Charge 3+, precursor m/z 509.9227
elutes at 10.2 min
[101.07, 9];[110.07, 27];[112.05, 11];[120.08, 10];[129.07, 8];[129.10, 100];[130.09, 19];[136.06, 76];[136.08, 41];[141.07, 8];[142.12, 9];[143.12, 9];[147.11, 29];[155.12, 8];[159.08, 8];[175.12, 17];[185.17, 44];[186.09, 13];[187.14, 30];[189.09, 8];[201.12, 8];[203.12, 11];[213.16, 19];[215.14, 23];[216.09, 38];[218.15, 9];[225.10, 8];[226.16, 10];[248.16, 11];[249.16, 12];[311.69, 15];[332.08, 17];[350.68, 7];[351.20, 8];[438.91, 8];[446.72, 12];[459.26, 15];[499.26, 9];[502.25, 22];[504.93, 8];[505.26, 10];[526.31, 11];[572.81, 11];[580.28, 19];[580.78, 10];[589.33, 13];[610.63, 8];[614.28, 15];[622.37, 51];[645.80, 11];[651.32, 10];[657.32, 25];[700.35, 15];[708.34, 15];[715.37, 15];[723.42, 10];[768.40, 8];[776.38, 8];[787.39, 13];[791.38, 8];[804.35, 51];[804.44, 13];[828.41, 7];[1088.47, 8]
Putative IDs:
* ITPKGESDPTPEEK - 0.90
Mods: none | Formula: C65H106N16O26 | Matched intensity: 27% | Backbone bonds with an ion: 6 of 13 | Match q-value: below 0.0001 | Observed mass: 1526.746 Da | Residues whose order the peaks leave open: I1-T2, P3-K4, E6-D8, P9-T10, P11-E13
Matched peaks:
| m/z | ion |
|---|---|
| 129.10 | y1-H2O |
| 130.09 | y1-NH3 |
| 147.11 | y1 |
| 187.14 | a2 |
| 215.14 | b2 |
| 249.16 | b5 2+ |
| 350.68 | y6 2+ |
| 502.25 | y4 |
| 657.32 | y12 2+ |
| 700.35 | y6 |
| 828.41 | b8 |
| 1088.47 | y10 |

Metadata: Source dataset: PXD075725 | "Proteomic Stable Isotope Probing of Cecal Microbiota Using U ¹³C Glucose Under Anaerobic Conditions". The sample: organism: mouse cecal microbiota; treatment: 100% U-13C glucose labelling; medium: deoxygenated M9 medium with 0.3 g/L sodium thioglycolate; setting: anaerobic incubation. Protein digestion was performed with trypsin. Acquisition: HCD on Orbitrap Fusion Lumos.